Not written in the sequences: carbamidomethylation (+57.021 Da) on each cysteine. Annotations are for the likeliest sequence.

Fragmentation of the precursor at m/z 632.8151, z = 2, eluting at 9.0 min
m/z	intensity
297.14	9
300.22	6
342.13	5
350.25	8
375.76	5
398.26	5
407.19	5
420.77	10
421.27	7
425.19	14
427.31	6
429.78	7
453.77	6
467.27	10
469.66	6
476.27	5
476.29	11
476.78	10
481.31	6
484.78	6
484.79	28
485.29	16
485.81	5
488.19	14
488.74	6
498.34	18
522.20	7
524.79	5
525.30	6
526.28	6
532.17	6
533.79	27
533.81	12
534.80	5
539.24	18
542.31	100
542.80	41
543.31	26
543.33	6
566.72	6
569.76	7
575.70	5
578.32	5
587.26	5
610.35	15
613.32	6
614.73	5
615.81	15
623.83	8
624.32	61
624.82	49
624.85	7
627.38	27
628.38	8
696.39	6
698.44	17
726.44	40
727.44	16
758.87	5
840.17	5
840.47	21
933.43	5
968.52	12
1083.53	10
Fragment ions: y2 = 297.14, y3-H2O = 407.19, b8(2+) = 420.77, y3 = 425.19, b4 = 427.31, b5-NH3 = 481.31, b9(2+) = 484.79, b5 = 498.34, y4-NH3 = 522.20, y4 = 539.24, b10(2+) = 542.31, b6-NH3 = 610.35, parent-H2O(2+) = 623.83, b6 = 627.38, b6 isotope = 628.38, a7 = 698.44, b7 = 726.44, b7 isotope = 727.44, b8 = 840.47, b9 = 968.52, b10 = 1083.53
Proposed sequence: KRAAAEVNQDY (confidence 0.99)
PTMs: none | Molecular formula: C53H85N17O19 | Calculated mass: 1263.6208 Da | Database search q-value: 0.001 | Species: Homo sapiens | Residues whose order the peaks leave open: K1-A4

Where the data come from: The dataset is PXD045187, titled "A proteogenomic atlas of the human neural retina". In terms of species, the sample is from Homo sapiens. Proteogenomic atlas of the healthy human neural retina, combining long-read RNA sequencing, whole-genome sequencing and shotgun proteomics to find novel transcript and protein isoforms. Neural retina from three donors without visual impairment was digested with several proteases to maximise coverage and searched against a custom database of predicted novel open reading frames. The sample: material: neural retina; clinical group: healthy (no visual impairment). Digested with chymotrypsin. Instrument used: timsTOF Pro 2. Fragment masses are of low resolution, good to about 0.5 m/z.